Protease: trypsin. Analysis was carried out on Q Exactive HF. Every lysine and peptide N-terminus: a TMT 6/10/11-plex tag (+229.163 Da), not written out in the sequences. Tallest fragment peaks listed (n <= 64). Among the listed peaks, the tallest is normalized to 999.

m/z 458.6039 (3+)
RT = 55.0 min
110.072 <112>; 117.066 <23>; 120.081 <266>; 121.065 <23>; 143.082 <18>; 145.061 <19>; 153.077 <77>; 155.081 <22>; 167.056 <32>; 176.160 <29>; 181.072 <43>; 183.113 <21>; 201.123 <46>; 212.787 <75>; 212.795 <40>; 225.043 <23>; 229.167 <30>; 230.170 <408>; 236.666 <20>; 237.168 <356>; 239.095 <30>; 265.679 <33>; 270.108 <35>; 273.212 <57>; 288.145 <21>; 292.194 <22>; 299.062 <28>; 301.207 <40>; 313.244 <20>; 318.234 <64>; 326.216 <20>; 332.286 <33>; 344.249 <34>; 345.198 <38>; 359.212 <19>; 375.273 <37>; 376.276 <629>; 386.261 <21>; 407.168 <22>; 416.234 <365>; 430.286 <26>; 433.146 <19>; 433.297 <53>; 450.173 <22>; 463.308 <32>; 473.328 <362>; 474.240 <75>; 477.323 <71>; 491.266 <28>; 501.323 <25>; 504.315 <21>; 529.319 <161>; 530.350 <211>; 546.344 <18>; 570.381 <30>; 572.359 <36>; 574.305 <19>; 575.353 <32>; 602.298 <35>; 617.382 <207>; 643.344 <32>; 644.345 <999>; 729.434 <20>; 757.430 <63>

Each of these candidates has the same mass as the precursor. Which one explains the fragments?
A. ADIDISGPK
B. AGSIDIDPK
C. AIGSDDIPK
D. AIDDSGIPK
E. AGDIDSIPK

Chosen: A (ADIDISGPK).

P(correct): 0.99
Fragment annotation: 117.066 = int(SG-CO), 145.061 = int(SG), 155.081 = int(GP), 183.113 = int(IS-H2O), 201.123 = int(IS), 230.170 = cleaved tag, 237.168 = y2++, 265.679 = y3++, 273.212 = a1+, 301.207 = b1+, 376.276 = y1+, 416.234 = b2+, 473.328 = y2+, 501.323 = a3+, 529.319 = b3+, 530.350 = y3+, 617.382 = y4+, 644.345 = b4+, 729.434 = a5+, 757.430 = b5+